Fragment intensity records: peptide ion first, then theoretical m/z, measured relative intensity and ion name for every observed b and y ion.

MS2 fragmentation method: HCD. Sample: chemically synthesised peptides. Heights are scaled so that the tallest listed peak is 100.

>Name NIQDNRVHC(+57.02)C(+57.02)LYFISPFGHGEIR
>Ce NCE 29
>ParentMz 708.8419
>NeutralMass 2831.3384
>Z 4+
'175.119' '22' <y1>
'228.134' '22' <b2>
'288.203' '38' <y2>
'306.167' '25' <y5(2+)>
'334.677' '12' <y6(2+)>
'356.193' '6' <b3>
'408.212' '9' <y7(2+)>
'456.738' '88' <y8(2+)>
'474.267' '39' <y4>
'500.254' '47' <y9(2+)>
'569.265' '7' <b9(2+)>
'611.326' '30' <y5>
'619.292' '10' <y15(3+)>
'630.330' '15' <y11(2+)>
'649.280' '30' <b10(2+)>
'668.347' '68' <y6>
'705.822' '35' <b11(2+)>
'711.862' '7' <y12(2+)>
'741.364' '10' <b6>
'768.404' '12' <y13(2+)>
'787.354' '71' <b12(2+)>
'815.416' '33' <y7>
'826.392' '10' <y20(3+)>
'840.432' '22' <b7>
'848.419' '9' <y14(2+)>
'860.888' '55' <b13(2+)>
'912.469' '100' <y8>
'917.430' '21' <b14(2+)>
'928.435' '9' <y15(2+)>
'960.946' '23' <b15(2+)>
'977.491' '18' <b8>
'999.501' '62' <y9>
'1112.585' '23' <y10>
'1259.653' '11' <y11>
END

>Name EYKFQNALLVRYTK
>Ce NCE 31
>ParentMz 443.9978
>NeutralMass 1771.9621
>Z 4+
'147.113' '22' <y1>
'248.160' '4' <y2>
'260.497' '2' <y6(3+)>
'284.166' '1' <y4(2+)>
'333.700' '19' <y5(2+)>
'390.242' '100' <y6(2+)>
'411.224' '3' <y3>
'446.784' '53' <y7(2+)>
'482.303' '24' <y8(2+)>
'494.293' '7' <y12(3+)>
'539.324' '15' <y9(2+)>
'548.647' '2' <y13(3+)>
'603.354' '2' <y10(2+)>
'666.393' '38' <y5>
'676.888' '5' <y11(2+)>
'779.477' '31' <y6>
'892.561' '7' <y7>
'963.599' '1' <y8>
'1077.641' '1' <y9>
END

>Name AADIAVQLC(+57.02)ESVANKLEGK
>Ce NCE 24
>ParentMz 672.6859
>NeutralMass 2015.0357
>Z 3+
'143.081' '17' <b2>
'147.113' '3' <y1>
'204.134' '4' <y2>
'258.108' '38' <b3>
'333.177' '1' <y3>
'371.193' '12' <b4>
'442.230' '11' <b5>
'446.261' '1' <y4>
'541.298' '4' <b6>
'617.808' '5' <y11(2+)>
'674.350' '9' <y12(2+)>
'688.399' '1' <y6>
'738.380' '28' <y13(2+)>
'759.436' '2' <y7>
'787.914' '50' <y14(2+)>
'823.433' '100' <y15(2+)>
'879.975' '19' <y16(2+)>
'937.488' '47' <y17(2+)>
'945.536' '3' <y9>
'973.007' '5' <y18(2+)>
'1234.610' '2' <y11>
'1347.694' '1' <y12>
END

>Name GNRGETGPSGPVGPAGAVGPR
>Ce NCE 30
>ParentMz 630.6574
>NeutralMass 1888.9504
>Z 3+
'175.119' '2' <y1>
'272.172' '2' <y2>
'328.173' '2' <b3>
'329.193' '10' <y3>
'336.657' '1' <b7(2+)>
'362.709' '36' <y8(2+)>
'385.183' '3' <b8(2+)>
'391.219' '18' <y9(2+)>
'428.262' '8' <y4>
'428.699' '2' <b9(2+)>
'457.210' '15' <b10(2+)>
'489.280' '27' <y11(2+)>
'499.299' '6' <y5>
'505.736' '21' <b11(2+)>
'514.237' '8' <b5>
'517.791' '9' <y12(2+)>
'555.270' '9' <b12(2+)>
'556.320' '28' <y6>
'583.781' '10' <b13(2+)>
'609.833' '4' <y14(2+)>
'615.284' '7' <b6>
'627.357' '20' <y7>
'638.344' '3' <y15(2+)>
'667.826' '1' <b15(2+)>
'672.306' '16' <b7>
'696.337' '1' <b16(2+)>
'724.410' '91' <y8>
'769.359' '2' <b8>
'781.432' '100' <y9>
'856.391' '17' <b9>
'880.500' '15' <y10>
'913.412' '52' <b10>
'977.553' '15' <y11>
'1034.574' '4' <y12>
'1109.533' '13' <b12>
'1121.606' '4' <y13>
'1166.555' '14' <b13>
END

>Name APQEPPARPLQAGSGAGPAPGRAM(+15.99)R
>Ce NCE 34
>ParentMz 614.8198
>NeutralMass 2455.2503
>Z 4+
'169.097' '8' <b2>
'175.119' '4' <y1>
'297.156' '5' <b3>
'426.198' '13' <b4>
'436.232' '1' <y8(2+)>
'464.743' '1' <y9(2+)>
'528.772' '1' <y11(2+)>
'572.288' '2' <y12(2+)>
'589.313' '1' <y18(3+)>
'600.799' '2' <y13(2+)>
'606.314' '4' <y5>
'612.992' '1' <y19(3+)>
'636.317' '2' <y14(2+)>
'645.343' '14' <y20(3+)>
'657.352' '11' <b13(2+)>
'677.694' '100' <y21(3+)>
'720.708' '19' <y22(3+)>
'763.394' '19' <y23(3+)>
'774.404' '2' <y7>
'805.415' '2' <y17(2+)>
END

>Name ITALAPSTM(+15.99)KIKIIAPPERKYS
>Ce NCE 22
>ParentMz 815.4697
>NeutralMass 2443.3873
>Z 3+
'215.139' '8' <b2>
'286.176' '8' <b3>
'399.260' '9' <b4>
'470.297' '15' <b5>
'692.915' '6' <b13(2+)>
'784.976' '18' <b15(2+)>
'876.457' '37' <y7>
'947.495' '11' <y8>
'988.056' '100' <y17(2+)>
'1023.574' '33' <y18(2+)>
'1080.116' '15' <y19(2+)>
'1115.635' '18' <y20(2+)>
END

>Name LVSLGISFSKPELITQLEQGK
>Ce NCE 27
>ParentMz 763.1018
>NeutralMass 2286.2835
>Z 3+
'147.113' '8' <y1>
'204.134' '6' <y2>
'213.160' '59' <b2>
'300.192' '26' <b3>
'332.193' '8' <y3>
'402.217' '3' <y7(2+)>
'413.276' '2' <b4>
'458.759' '3' <y8(2+)>
'461.235' '11' <y4>
'470.297' '10' <b5>
'574.320' '9' <y5>
'583.381' '7' <b6>
'628.348' '10' <y11(2+)>
'692.396' '9' <y12(2+)>
'702.378' '11' <y6>
'735.912' '14' <y13(2+)>
'803.426' '26' <y7>
'809.446' '14' <y14(2+)>
'852.962' '61' <y15(2+)>
'909.504' '25' <y16(2+)>
'916.510' '13' <y8>
'938.015' '68' <y17(2+)>
'994.557' '21' <y18(2+)>
'1038.073' '100' <y19(2+)>
'1087.607' '8' <y20(2+)>
'1255.689' '19' <y11>
'1371.788' '4' <b13>
END

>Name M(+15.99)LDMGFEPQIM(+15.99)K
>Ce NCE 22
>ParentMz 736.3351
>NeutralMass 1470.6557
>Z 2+
'147.113' '10' <y1>
'261.127' '54' <b2>
'294.148' '27' <y2>
'376.154' '57' <b3>
'407.232' '12' <y3>
'507.194' '31' <b4>
'535.291' '3' <y4>
'548.762' '2' <y9(2+)>
'564.216' '15' <b5>
'606.275' '3' <y10(2+)>
'632.344' '100' <y5>
'662.817' '1' <y11(2+)>
'711.284' '22' <b6>
'761.386' '38' <y6>
'840.327' '49' <b7>
'908.455' '25' <y7>
'965.476' '78' <y8>
'1065.438' '7' <b9>
'1096.517' '40' <y9>
'1178.522' '13' <b10>
'1211.543' '54' <y10>
'1324.628' '2' <y11>
'1325.557' '6' <b11>
END

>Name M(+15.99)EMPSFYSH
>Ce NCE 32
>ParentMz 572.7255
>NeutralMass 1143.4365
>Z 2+
'156.077' '100' <y1>
'243.109' '23' <y2>
'277.085' '33' <b2>
'369.166' '5' <y6(2+)>
'406.172' '9' <y3>
'408.126' '21' <b3>
'553.241' '7' <y4>
'640.273' '6' <y5>
'737.325' '41' <y6>
'868.366' '7' <y7>
END

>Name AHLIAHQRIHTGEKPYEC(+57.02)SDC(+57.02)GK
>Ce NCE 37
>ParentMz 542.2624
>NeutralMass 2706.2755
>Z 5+
'147.113' '11' <y1>
'204.134' '22' <y2>
'209.103' '100' <b2>
'322.187' '34' <b3>
'363.631' '4' <y6(2+)>
'364.165' '51' <y3>
'386.217' '2' <b7(2+)>
'393.228' '3' <b10(3+)>
'435.271' '11' <b4>
'464.267' '7' <b8(2+)>
'479.192' '16' <y4>
'488.932' '6' <b13(3+)>
'506.309' '7' <b5>
'558.210' '10' <y9(2+)>
'566.224' '30' <y5>
'589.339' '3' <b10(2+)>
'622.258' '7' <y10(2+)>
'661.350' '3' <b17(3+)>
'688.979' '5' <y17(3+)>
'726.255' '28' <y6>
'732.895' '6' <b13(2+)>
'758.344' '6' <y19(3+)>
'765.814' '3' <y13(2+)>
'855.297' '16' <y7>
'1018.360' '9' <y8>
'1115.413' '17' <y9>
END